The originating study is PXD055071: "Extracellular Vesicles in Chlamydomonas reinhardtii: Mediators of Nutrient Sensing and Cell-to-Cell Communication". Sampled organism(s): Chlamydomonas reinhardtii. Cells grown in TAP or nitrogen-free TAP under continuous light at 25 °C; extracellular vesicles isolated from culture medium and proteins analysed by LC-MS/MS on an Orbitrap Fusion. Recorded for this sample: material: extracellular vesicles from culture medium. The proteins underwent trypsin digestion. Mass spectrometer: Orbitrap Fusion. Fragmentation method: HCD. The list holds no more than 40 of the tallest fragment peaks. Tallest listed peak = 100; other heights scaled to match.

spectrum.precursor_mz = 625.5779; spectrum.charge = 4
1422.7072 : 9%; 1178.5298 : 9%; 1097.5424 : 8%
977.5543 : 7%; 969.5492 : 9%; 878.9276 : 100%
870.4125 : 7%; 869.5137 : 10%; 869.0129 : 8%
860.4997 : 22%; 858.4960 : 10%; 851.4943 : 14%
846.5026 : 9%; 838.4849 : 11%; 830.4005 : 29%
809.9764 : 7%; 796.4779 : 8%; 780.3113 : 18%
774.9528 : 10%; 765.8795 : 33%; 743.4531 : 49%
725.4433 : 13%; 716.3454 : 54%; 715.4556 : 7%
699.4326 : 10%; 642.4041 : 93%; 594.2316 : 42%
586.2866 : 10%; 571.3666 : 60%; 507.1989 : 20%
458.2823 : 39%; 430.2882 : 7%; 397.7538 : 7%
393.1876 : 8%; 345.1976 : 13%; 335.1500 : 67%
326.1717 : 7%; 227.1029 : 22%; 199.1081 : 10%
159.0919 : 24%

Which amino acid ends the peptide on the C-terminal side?
The residue is arginine (R).

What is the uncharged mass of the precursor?
Neutral mass: 2498.282 Da; formula: (m/z − 1.00728) × 4.

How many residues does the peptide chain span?
The peptide has 20 residues.

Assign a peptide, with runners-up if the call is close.
[TMT6plex]-DILATPEVPRPSLTWSGDC[Carbamidomethyl]R
Probability: 0.99
Other contenders: n/a

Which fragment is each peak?
335.1500 (y2) | 507.1989 (y4) | 594.2316 (y5) | 780.3113 (y6) | 1178.5298 (y10) | 716.3454 (y12++) | 765.8795 (y13++) | 830.4005 (y14++) | 878.9276 (y15++) | 586.2866 (y15+++) | 345.1976 (b1) | 458.2823 (b2) | 571.3666 (b3) | 642.4041 (b4) | 743.4531 (b5) | 969.5492 (b7) | 809.9764 (b13++) | 860.4997 (b14++) | 870.4125 (y15-NH3++) | 725.4433 (b5-H2O) | 851.4943 (b14-H2O++) | 430.2882 (a2) | 715.4556 (a5) | 199.1081 (internal-TP) | 227.1029 (internal-PE) | 326.1717 (internal-PEV) | 159.0919 (Imm-W)

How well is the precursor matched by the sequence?
Computed m/z 625.5770, giving +1.4 ppm error.

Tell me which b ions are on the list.
b1, b2, b3, b4, b5, b7, b13 and b14.

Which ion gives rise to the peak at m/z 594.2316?
For m/z 594.2316, the assignment is y5: the last 5 residues (SGDCR), charge 1+.

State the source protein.
Uncharacterized protein (CHLRE_14g616700v5, A0A2K3CXM6), residues 376 to 395; the same sequence is also encoded elsewhere (other genes: 1).